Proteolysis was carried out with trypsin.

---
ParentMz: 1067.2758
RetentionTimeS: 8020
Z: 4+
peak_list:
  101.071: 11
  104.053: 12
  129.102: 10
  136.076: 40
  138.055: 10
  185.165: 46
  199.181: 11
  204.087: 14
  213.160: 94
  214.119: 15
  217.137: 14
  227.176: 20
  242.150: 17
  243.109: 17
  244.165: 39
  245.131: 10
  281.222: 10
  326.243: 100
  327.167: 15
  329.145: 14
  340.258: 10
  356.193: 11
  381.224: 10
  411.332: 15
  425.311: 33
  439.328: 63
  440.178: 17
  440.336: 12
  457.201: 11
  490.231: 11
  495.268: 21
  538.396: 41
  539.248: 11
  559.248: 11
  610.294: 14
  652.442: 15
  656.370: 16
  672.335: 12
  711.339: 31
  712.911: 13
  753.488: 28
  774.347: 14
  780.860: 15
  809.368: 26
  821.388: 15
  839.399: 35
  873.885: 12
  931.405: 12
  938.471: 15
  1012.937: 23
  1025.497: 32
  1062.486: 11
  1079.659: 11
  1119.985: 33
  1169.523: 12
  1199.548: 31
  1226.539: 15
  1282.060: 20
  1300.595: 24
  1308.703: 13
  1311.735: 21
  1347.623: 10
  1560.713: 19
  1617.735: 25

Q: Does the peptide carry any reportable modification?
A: Yes. Modification list: propionamide on C28.

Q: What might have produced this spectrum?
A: VIILVNTPTQYSIMIQNVDVYDEGPYTC[+71.0371]SVQTDNHPK
Posterior probability: 0.90

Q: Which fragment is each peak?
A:
- 326.243: b3
- 213.160: b2
- 439.328: b4
- 185.165: a2
- 538.396: b5
- 136.076: immonium Y
- 244.165: y2
- 839.399: y7
- 1119.985: y19²⁺
- 1025.497: y9
- 1199.548: y10
- 711.339: y6
- 753.488: b7
- 809.368: y14²⁺
- 1617.735: y14
- 1300.595: y11
- 1012.937: y17²⁺
- 495.268: y4
- 1311.735: b12-H2O
- 227.176: II internal
- 1282.060: y22-NH3²⁺
- 1560.713: y13
- 243.109: QN internal
- 242.150: IQ internal
- 780.860: y13²⁺
- 938.471: y8
- 1226.539: y21²⁺
- 214.119: VN internal
- 327.167: PTQ internal
- 652.442: b6
- 821.388: y7-H2O
- 411.332: a4
- 217.137: IM-CO internal
- 329.145: NVD internal
- 610.294: y5
- 1169.523: y20²⁺
- 931.405: y16²⁺
- 104.053: immonium M
- 873.885: y15²⁺
- 101.071: immonium Q
- 490.231: PTQY internal
- 199.181: II-CO internal
- 356.193: IQN internal
- 457.201: QNVD internal
- 340.258: IIL internal
- 381.224: y3
- 129.102: y1-H2O
- 245.131: IM internal

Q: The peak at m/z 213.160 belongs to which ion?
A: That peak, m/z 213.160, is b2: the first 2 residues (VI), charge 1+.

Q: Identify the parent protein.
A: Opioid binding protein/cell adhesion molecule-like (Opcml, G5E8G3), residues 88 to 124.

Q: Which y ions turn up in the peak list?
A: y2, y3, y4, y5, y6, y7, y8, y9, y10, y11, y13, y14, y15, y16, y17, y19, y20 and y21.

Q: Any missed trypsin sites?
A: No.